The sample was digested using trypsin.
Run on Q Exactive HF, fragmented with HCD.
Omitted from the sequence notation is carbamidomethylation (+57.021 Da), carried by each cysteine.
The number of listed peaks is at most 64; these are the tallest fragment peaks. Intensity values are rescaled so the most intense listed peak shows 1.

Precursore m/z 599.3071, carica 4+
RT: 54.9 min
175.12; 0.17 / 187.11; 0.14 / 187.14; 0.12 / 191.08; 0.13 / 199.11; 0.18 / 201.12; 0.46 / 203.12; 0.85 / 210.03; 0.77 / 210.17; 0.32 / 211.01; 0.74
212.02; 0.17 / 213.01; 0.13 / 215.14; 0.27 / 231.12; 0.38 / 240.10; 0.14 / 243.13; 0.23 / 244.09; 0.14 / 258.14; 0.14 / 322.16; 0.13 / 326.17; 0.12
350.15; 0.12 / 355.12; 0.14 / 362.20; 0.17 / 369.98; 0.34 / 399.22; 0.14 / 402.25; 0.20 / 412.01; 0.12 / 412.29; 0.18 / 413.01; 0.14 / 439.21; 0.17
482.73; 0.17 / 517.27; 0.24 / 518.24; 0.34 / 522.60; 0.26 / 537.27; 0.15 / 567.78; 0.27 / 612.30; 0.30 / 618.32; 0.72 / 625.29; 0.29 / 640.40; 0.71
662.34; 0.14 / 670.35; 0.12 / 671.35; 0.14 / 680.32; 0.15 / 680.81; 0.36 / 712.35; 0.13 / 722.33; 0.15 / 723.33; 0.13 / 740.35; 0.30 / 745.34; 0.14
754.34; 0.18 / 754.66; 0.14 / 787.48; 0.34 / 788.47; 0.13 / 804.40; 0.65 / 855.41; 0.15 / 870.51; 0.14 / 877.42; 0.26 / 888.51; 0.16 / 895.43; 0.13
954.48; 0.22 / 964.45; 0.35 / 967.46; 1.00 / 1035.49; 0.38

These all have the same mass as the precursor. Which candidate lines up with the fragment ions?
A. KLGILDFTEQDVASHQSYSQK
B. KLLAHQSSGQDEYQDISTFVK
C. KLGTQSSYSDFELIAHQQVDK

Selected: A, KLGILDFTEQDVASHQSYSQK.

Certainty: probable
Annotation:
  640.40 b6
  1035.49 y9
  680.81 y12-NH3^2
  964.45 y8
  518.24 y9^2
  787.48 b7
  612.30 y5
  740.35 y6
  625.29 y11^2
  567.78 y10^2
  877.42 y7
  412.29 b4
  362.20 y3
  482.73 y8^2
  439.21 y7^2
  888.51 b8
  680.32 y12-H2O^2
  870.51 b8-H2O
  258.14 y2-NH3
  671.35 b12-H2O^2
  745.34 y13-NH3^2
  399.22 int. GILD
  322.16 y8^3
  723.33 y6-NH3
Likely interfering peptide: MVYWTDVAGR (2+), giving y1 175.12, b2 231.12, y4 402.25, y5 517.27, y6 618.32, y7 804.40, y8 967.46